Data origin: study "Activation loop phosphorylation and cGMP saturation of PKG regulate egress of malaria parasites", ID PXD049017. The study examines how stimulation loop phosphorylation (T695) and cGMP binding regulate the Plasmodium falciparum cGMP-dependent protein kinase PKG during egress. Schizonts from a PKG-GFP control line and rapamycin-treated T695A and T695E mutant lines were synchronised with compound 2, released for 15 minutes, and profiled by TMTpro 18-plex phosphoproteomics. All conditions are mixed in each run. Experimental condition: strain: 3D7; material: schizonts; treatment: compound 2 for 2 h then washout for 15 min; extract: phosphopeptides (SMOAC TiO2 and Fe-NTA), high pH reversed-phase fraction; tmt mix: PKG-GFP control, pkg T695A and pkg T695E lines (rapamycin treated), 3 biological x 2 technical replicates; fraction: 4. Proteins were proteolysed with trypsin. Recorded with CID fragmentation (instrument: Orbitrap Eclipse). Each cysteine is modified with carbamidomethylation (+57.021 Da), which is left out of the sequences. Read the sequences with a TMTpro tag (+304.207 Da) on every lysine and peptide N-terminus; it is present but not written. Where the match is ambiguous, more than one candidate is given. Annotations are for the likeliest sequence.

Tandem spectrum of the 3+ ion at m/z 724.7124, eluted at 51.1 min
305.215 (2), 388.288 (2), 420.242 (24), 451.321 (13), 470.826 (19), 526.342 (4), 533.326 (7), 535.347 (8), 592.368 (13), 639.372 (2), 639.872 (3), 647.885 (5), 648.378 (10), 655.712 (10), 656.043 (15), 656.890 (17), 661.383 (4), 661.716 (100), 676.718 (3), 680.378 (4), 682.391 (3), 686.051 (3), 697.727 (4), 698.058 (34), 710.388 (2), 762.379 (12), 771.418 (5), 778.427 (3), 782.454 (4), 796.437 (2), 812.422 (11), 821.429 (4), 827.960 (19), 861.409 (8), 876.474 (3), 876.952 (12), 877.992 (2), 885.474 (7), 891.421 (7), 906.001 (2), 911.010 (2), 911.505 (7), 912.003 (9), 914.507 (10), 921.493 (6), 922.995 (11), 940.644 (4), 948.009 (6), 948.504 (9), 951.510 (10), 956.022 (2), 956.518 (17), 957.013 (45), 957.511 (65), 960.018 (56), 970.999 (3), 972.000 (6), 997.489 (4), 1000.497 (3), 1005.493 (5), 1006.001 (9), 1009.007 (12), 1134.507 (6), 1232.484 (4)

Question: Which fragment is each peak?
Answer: 420.242 [b1] | 470.826 [y3^2] | 827.960 [y9-H3PO4^2] | 656.890 [y6^2] | 592.368 [y5^2] | 451.321 [y1] | 876.952 [y9^2] | 762.379 [b4-H3PO4] | 812.422 [b9-H3PO4^2] | 648.378 [y6-NH3^2] | 535.347 [y4^2] | 861.409 [b9^2] | 891.421 [b5-H3PO4] | 533.326 [b2] | 1134.507 [b7-H3PO4] | 771.418 [y8-H3PO4^2] | 647.885 [y6-H2O^2] | 1232.484 [b7] | 940.644 [y3] | 526.342 [y4-H2O^2] | 305.215 [whole tag]

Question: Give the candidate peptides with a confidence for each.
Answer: DICS[+79.9663]ENEGKK
Estimated probability: 99%